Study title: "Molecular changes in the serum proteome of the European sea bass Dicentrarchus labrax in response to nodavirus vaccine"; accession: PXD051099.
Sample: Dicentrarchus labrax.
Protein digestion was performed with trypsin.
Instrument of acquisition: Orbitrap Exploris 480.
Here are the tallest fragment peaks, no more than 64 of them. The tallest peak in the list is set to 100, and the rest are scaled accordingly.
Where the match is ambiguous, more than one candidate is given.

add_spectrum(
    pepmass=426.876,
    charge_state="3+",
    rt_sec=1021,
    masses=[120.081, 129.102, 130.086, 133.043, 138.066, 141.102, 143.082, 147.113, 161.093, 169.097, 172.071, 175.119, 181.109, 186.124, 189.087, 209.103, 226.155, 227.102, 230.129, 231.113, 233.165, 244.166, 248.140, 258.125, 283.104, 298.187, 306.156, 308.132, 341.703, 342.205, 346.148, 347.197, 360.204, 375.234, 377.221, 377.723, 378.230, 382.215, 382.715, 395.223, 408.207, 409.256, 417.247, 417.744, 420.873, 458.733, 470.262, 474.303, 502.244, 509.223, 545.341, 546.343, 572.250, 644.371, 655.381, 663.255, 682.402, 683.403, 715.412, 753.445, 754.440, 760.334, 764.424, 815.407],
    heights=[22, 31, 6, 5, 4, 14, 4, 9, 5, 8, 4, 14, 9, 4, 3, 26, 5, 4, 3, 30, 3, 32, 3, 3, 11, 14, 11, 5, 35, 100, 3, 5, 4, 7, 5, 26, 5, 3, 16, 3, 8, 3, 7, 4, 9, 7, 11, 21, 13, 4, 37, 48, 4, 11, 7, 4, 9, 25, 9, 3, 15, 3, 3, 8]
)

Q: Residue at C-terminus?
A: Lysine, written K.

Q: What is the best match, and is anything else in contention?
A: QFSTC[Carbamidomethyl]GKPQ[Deamidated]PK [0.98]

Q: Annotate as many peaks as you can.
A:
147.11	y1
244.17	y2
470.26	y4
655.38	y6
815.41	y7
408.21	y7(2+)
458.73	y8(2+)
306.16	y8(3+)
502.24	y9(2+)
129.10	y1-H2O
130.09	y1-NH3
226.16	y2-H2O
258.13	b2-H2O
663.26	b6-H2O
509.22	b9-H2O(2+)
248.14	a2
420.87	precursor-H2O(3+)
120.08	Imm-F
133.04	Imm-C(cam)